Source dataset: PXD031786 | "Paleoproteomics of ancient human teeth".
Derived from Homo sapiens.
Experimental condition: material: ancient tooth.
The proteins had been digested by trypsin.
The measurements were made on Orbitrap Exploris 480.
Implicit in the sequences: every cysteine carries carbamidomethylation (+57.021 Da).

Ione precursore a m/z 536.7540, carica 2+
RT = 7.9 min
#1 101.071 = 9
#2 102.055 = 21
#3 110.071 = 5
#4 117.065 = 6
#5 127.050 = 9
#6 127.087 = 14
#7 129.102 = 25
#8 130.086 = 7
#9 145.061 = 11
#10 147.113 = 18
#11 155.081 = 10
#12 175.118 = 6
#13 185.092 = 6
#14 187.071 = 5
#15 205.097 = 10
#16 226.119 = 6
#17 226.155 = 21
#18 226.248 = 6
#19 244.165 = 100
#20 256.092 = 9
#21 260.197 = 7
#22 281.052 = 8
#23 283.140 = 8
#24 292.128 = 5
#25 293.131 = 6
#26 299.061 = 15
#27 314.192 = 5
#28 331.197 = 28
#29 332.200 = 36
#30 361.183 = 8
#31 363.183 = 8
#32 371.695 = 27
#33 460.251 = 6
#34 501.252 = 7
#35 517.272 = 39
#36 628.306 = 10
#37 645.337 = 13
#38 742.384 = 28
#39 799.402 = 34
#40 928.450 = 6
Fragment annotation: y3 (361.183); y4 (460.251); y5 (517.272); y6 (645.337); y7 (742.384); y7 2+ (371.695); y8 (799.402); y9 (928.450); b2 (145.061); y2-H2O (187.071); y6-NH3 (628.306); y7-NH3 2+ (363.183); b2-H2O (127.050); b3-H2O (256.092); a2 (117.065); GPQ internal (283.140); imm. Q (101.071); imm. E (102.055)
Best match: GSEGPQGVRGE [very strong, 99%]
Theoretical neutral mass: 1071.4945 Da
Error: -1.0 ppm
Bonds covered: 7 of 10
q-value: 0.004
Observed mass: 1071.493 Da
Order not shown by the fragments: G1-S2, R9-E11